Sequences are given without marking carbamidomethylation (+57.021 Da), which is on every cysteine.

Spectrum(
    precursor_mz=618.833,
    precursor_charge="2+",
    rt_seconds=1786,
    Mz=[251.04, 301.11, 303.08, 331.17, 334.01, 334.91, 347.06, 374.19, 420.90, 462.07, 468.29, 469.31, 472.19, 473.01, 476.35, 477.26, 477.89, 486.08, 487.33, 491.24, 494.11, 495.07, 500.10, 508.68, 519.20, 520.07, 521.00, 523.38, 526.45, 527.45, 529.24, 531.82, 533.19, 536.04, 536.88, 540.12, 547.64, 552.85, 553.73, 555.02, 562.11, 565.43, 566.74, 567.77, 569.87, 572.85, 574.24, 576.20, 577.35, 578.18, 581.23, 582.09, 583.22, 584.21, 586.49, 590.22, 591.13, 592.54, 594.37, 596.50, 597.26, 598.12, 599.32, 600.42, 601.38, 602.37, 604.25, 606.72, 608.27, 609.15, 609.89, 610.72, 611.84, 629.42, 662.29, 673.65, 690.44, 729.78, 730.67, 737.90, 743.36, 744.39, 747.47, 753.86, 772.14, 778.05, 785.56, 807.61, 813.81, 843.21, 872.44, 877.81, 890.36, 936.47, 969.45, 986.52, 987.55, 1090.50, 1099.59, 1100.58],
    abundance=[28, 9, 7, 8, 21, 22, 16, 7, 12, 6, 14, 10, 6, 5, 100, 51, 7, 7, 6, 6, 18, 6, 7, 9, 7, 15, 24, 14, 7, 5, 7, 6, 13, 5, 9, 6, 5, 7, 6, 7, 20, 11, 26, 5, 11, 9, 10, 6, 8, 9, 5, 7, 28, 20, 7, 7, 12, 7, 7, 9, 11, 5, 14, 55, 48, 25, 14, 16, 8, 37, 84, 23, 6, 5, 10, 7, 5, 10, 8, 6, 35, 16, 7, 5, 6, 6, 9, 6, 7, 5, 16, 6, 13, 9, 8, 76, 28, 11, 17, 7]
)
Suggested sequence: HLNEPALDTVK - 0.99
Mods: none
Formula: C54H89N15O18
Calculated monoisotopic mass: 1235.6510 Da
Backbone bonds with an ion: 9 of 10
Residues the ladder does not order: T9-V10
Peak labels:
251.04	b2
347.06	y3 or b3-18
462.07	y4
476.35	b4-18
494.11	b4
495.07	b4 M+1
574.24	b5-17
591.13	b5
609.89	p-18^2+
662.29	b6
743.36	y7
744.39	y7 M+1
872.44	y8
890.36	b8
969.45	y9-17
986.52	y9
987.55	y9 M+1
1090.50	b10
1099.59	y10
1100.58	y10 M+1

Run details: Proteolysis was carried out with trypsin. Precursor fragmentation: CID. Fragment tolerance: 0.5 m/z.